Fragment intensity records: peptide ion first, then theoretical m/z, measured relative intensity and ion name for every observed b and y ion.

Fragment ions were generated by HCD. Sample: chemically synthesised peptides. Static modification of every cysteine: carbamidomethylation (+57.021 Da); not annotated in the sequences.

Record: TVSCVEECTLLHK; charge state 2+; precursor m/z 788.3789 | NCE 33
```text
147.113 <9> = y1,
201.123 <65> = b2,
284.172 <52> = y2,
288.155 <10> = b3,
397.256 <33> = y3,
448.186 <10> = b4,
611.388 <8> = y5,
644.805 <8> = y10 2+,
688.321 <32> = y11 2+,
1029.503 <100> = y8,
1128.572 <54> = y9,
1288.602 <10> = y10,
1375.634 <55> = y11
```

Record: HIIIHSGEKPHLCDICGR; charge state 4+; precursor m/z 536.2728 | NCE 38
```text
175.119 <68> = y1,
232.140 <16> = y2,
251.150 <91> = b2,
307.692 <17> = b5 2+,
364.234 <95> = b3,
392.171 <29> = y3,
444.240 <7> = b8 2+,
477.318 <70> = b4,
505.255 <67> = y4,
508.270 <45> = b13 3+,
515.732 <22> = y8 2+,
555.924 <9> = y14 3+,
564.258 <39> = y9 2+,
620.282 <38> = y5,
628.305 <7> = y10 2+,
721.337 <8> = y12 2+,
764.853 <33> = y13 2+,
780.313 <100> = y6,
833.383 <7> = y14 2+,
893.397 <64> = y7,
1030.456 <21> = y8,
1127.508 <74> = y9
```

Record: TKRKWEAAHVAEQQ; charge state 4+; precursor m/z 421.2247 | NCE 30
```text
147.076 <9> = y1,
257.677 <1> = b4 2+,
350.716 <2> = b5 2+,
370.205 <15> = b9 3+,
386.251 <1> = b3,
403.228 <10> = b10 3+,
415.238 <3> = b6 2+,
426.907 <21> = b11 3+,
450.756 <1> = b7 2+,
469.921 <17> = b12 3+,
486.275 <4> = b8 2+,
512.607 <7> = b13 3+,
514.346 <1> = b4,
554.804 <100> = b9 2+,
604.338 <25> = b10 2+,
639.857 <17> = b11 2+,
704.378 <15> = b12 2+,
900.505 <1> = b7,
971.542 <2> = b8
```

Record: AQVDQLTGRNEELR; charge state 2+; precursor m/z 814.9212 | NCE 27
```text
175.119 <11> = y1,
200.103 <7> = b2,
288.203 <41> = y2,
299.171 <1> = b3,
417.246 <10> = y3,
542.257 <1> = b5,
608.326 <100> = y10 2+,
655.341 <1> = b6,
660.331 <4> = y5,
671.323 <4> = b12 2+,
715.373 <2> = y12 2+,
727.865 <1> = b13 2+,
1212.597 <7> = b11,
1341.639 <26> = b12,
1454.723 <6> = b13
```

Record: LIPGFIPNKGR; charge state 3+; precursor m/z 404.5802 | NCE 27
```text
175.119 <1> = y1,
180.621 <1> = y3 2+,
227.175 <14> = b2,
232.140 <6> = y2,
286.169 <12> = y5 2+,
342.711 <4> = y6 2+,
360.235 <4> = y3,
416.245 <7> = y7 2+,
444.756 <25> = y8 2+,
474.278 <5> = y4,
493.283 <96> = y9 2+,
549.825 <1> = y10 2+,
571.331 <100> = y5,
684.415 <12> = y6,
831.484 <8> = y7,
888.505 <13> = y8
```

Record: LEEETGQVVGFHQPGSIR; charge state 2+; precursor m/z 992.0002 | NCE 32
```text
175.119 <18> = y1,
243.134 <27> = b2,
372.177 <11> = b3,
501.219 <10> = b4,
529.309 <100> = y5,
549.296 <7> = y10 2+,
602.267 <5> = b5,
657.368 <29> = y6,
659.288 <5> = b6,
691.370 <7> = y13 2+,
741.894 <16> = y14 2+,
787.347 <8> = b7,
794.427 <38> = y7,
806.416 <9> = y15 2+,
870.937 <9> = y16 2+,
886.415 <9> = b8,
935.458 <7> = y17 2+,
941.495 <14> = y8,
998.517 <99> = y9,
1097.585 <75> = y10,
1196.653 <35> = y11,
1326.632 <11> = b12,
1381.734 <23> = y13,
1454.691 <15> = b13,
1482.781 <14> = y14
```

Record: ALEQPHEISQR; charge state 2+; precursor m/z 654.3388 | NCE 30
```text
175.119 <4> = y1,
185.128 <26> = b2,
314.171 <12> = b3,
385.201 <6> = y6 2+,
390.210 <4> = y3,
433.728 <26> = y7 2+,
503.294 <7> = y4,
618.820 <5> = y10 2+,
632.336 <6> = y5,
769.395 <13> = y6,
866.448 <100> = y7,
994.506 <14> = y8,
1123.549 <13> = y9
```

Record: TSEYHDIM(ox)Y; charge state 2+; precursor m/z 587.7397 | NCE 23
```text
182.081 <58> = y1,
189.087 <28> = b2,
318.130 <5> = b3,
329.117 <43> = y2,
367.143 <1> = b6 2+,
423.685 <15> = b7 2+,
442.201 <5> = y3,
481.193 <2> = b4,
493.700 <3> = y7 2+,
497.203 <100> = b8 2+,
537.216 <6> = y8 2+,
557.228 <4> = y4,
618.252 <6> = b5,
694.286 <7> = y5,
733.279 <20> = b6,
846.363 <59> = b7,
857.350 <13> = y6,
986.392 <35> = y7,
993.398 <72> = b8,
1073.424 <12> = y8
```

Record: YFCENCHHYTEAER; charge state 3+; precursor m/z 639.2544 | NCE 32
```text
175.119 <16> = y1,
311.139 <11> = b2,
375.199 <11> = y3,
453.209 <5> = y7 2+,
471.170 <5> = b3,
504.241 <6> = y4,
521.739 <6> = y8 2+,
601.754 <6> = y9 2+,
605.289 <18> = y5,
658.775 <16> = y10 2+,
723.297 <14> = y11 2+,
768.352 <35> = y6,
803.312 <100> = y12 2+,
876.846 <37> = y13 2+,
905.411 <32> = y7,
1042.470 <9> = y8,
1202.501 <4> = y9
```

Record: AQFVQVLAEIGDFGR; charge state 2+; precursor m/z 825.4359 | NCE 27
```text
175.119 <2> = y1,
200.103 <62> = b2,
232.140 <6> = y2,
347.171 <72> = b3,
379.209 <21> = y3,
446.240 <27> = b4,
494.236 <10> = y4,
551.257 <44> = y5,
574.298 <14> = b5,
602.820 <2> = y11 2+,
664.341 <30> = y6,
673.367 <25> = b6,
725.888 <1> = y13 2+,
786.451 <11> = b7,
789.917 <1> = y14 2+,
793.384 <38> = y7,
857.488 <7> = b8,
864.421 <78> = y8,
977.505 <100> = y9,
986.531 <9> = b9,
1076.573 <51> = y10,
1099.615 <3> = b10,
1156.636 <1> = b11,
1204.632 <74> = y11,
1303.700 <27> = y12,
1418.731 <1> = b13,
1450.769 <23> = y13
```